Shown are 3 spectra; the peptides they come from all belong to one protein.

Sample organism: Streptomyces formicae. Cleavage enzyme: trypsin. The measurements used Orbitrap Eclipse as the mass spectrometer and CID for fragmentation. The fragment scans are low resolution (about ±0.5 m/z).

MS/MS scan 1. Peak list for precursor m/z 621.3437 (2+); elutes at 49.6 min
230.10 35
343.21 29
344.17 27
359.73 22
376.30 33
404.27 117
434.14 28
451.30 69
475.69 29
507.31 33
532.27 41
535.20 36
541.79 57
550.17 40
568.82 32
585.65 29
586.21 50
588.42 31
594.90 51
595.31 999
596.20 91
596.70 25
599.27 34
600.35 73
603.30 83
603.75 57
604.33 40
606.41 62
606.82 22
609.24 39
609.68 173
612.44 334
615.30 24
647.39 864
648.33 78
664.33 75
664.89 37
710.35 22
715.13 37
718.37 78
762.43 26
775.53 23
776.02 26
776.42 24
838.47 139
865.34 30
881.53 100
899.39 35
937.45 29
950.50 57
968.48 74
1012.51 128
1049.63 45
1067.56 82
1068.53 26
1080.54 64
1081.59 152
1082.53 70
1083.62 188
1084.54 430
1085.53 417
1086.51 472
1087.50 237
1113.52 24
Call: [+304.2071]-VQDAYSVR
How sure: almost certain
Peaks accounted for:
595.31 y5
710.35 y6 +D
838.47 y7 +Q
404.27 b1 +[+304.2071]-V
532.27 b2 +Q
647.39 b3 +D
718.37 b4 +A
881.53 b5 +Y
968.48 b6 +S
1067.56 b7 +V
343.21 y3-H2O
507.31 y4-NH3
950.50 b6-H2O
1049.63 b7-H2O
376.30 a1
612.44 parent-H2O^2
596.20 y5 iso1
648.33 b3 iso1
1068.53 b7 iso1

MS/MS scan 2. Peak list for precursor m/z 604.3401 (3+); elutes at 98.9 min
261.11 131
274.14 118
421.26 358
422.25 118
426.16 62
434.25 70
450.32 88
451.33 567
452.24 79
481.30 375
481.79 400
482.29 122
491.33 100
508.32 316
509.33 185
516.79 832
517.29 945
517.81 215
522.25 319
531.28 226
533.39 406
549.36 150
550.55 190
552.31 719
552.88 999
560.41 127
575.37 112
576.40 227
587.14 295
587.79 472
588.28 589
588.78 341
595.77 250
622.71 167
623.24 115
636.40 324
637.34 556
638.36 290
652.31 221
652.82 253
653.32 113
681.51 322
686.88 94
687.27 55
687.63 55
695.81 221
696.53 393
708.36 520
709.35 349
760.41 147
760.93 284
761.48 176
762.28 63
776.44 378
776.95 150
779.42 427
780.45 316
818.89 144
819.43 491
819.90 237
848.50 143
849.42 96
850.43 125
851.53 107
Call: [+304.2071]-FLAPDLAAAESFVR
How sure: almost certain
Peaks accounted for:
274.14 y2 +VR
421.26 y3 +F
508.32 y4 +S
637.34 y5 +E
708.36 y6 +A
779.42 y7 +A
850.43 y8 +A
426.16 y8^2
588.28 y11^2 +PDL
636.40 b3 +[+304.2071]-FLA
848.50 b5 +PD
517.29 b7^2 +LA
552.31 b8^2 +A
587.79 b9^2 +A
652.31 b10^2 +E
695.81 b11^2 +S
819.43 b13^2 +FV
686.88 b11-H2O^2
760.41 b12-H2O^2
422.25 y3 iso1
638.36 y5 iso1
849.42 b5 iso1

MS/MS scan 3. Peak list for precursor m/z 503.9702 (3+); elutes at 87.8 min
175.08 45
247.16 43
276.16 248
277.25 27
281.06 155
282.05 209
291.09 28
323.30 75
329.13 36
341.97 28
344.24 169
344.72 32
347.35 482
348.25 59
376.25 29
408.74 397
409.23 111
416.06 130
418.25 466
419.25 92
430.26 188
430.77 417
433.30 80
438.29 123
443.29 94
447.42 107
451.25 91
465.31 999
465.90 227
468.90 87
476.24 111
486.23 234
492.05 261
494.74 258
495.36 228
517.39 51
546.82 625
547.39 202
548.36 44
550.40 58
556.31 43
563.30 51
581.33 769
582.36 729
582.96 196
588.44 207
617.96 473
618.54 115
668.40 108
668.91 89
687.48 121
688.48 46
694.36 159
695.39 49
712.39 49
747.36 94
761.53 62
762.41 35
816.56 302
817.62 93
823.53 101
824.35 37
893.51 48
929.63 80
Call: [+304.2071]-IVAVELYAATR
How sure: almost certain
Peaks accounted for:
175.08 y1 +R
276.16 y2 +T
347.35 y3 +A
418.25 y4 +A
581.33 y5 +Y
291.09 y5^2
694.36 y6 +L
823.53 y7 +E
517.39 b2 +[+304.2071]-IV
588.44 b3 +A
687.48 b4 +V
816.56 b5 +E
408.74 b5^2
929.63 b6 +L
465.31 b6^2
617.96 b9^2 +YAA
668.40 b10^2 +T
329.13 y3-H2O
563.30 y5-H2O
546.82 y10^2 or b7^2
419.25 y4 iso1
688.48 b4 iso1
695.39 y6 iso1
817.62 b5 iso1
824.35 y7 iso1

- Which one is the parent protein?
  Histidine ammonia-lyase (hutH, A0A291QF73).

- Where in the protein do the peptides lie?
  VQDAYSVR (295-302), IVAVELYAATR (456-466), FLAPDLAAAESFVR (500-513).

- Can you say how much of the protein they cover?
  Coverage = 33/529 residues = 6%.